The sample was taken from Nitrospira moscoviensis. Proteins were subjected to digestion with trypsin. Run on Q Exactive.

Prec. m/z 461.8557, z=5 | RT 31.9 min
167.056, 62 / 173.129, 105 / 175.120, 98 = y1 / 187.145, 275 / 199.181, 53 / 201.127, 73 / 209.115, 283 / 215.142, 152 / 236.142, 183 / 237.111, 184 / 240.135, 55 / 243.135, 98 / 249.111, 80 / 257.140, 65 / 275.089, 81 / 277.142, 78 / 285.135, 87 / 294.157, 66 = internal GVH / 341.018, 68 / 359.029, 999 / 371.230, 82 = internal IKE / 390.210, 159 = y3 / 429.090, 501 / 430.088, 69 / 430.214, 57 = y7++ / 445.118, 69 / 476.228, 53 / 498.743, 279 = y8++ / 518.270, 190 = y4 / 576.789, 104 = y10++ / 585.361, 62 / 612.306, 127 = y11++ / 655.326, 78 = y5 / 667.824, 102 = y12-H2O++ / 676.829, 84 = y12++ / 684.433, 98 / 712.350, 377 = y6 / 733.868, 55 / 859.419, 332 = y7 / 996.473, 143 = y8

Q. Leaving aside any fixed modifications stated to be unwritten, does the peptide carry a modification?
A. Negative.

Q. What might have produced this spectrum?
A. GVVTIKELLEAGVHFGHQTNR
Est. probability: 99%